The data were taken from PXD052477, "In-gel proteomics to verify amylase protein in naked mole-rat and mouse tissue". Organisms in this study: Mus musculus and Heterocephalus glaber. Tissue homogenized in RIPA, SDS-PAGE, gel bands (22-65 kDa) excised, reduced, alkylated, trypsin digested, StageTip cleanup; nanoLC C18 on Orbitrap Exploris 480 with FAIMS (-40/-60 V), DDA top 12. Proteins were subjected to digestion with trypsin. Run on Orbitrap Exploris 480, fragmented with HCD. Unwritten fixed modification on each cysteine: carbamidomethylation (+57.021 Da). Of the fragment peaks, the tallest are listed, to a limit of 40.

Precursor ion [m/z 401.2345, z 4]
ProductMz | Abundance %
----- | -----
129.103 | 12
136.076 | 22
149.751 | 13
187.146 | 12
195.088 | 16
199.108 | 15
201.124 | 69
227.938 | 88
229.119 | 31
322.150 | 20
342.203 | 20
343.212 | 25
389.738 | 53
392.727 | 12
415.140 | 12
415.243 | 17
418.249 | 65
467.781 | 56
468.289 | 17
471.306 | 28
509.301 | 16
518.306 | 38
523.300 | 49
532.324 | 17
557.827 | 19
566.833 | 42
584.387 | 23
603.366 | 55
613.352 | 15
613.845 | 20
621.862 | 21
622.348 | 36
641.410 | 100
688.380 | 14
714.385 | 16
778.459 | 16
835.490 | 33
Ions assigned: 343.21: y3, 471.31: y4, 584.39: y5, 641.41: y6, 389.74: y7++, 835.49: y8, 418.25: y8++, 467.78: y9++, 518.31: y10++, 566.83: y11++, 229.12: b2, 342.20: b3, 509.30: y10-H2O++, 557.83: y11-H2O++, 621.86: y12-H2O++, 622.35: y12-NH3++, 201.12: a2, 195.09: int GH, 199.11: int PT
Best match: LDIQPTVGHGLKAPR
Reliability: 99%
Competing matches: none found
PTMs: none
Elemental formula: C71H120N22O20
Precursor error: +2.5 ppm
Order taken from the database: L1-D2, A13-R15